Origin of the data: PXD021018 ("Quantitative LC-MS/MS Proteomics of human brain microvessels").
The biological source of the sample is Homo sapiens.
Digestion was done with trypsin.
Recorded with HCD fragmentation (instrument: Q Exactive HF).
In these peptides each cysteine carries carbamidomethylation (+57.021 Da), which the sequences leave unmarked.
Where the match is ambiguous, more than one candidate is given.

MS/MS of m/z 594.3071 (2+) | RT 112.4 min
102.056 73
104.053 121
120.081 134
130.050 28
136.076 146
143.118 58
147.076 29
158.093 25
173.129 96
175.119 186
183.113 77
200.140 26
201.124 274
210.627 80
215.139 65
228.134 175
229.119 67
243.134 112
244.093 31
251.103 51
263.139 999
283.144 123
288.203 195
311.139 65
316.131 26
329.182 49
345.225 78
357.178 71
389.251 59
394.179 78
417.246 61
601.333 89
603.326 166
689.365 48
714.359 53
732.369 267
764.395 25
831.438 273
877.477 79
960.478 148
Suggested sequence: GGLEVEWELR
Confidence: 99%
PTMs: none; Elemental formula: C53H82N14O17; Theoretical neutral mass: 1186.5982 Da; Precursor error: +1.2 ppm; Share of listed intensity explained: 37%; Cleavages seen: 7 of 9; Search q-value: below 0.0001; Taxon: Homo sapiens; Termini: one end was not made by the enzyme; Residues whose order the peaks leave open: G1-L3
Annotated peaks:
102.06: Imm-E
158.09: y1-NH3
175.12: y1
200.14: a3
228.13: b3
288.20: y2
329.18: a4
357.18: b4
417.25: y3
603.33: y4
714.36: y5-H2O
732.37: y5
831.44: y6
960.48: y7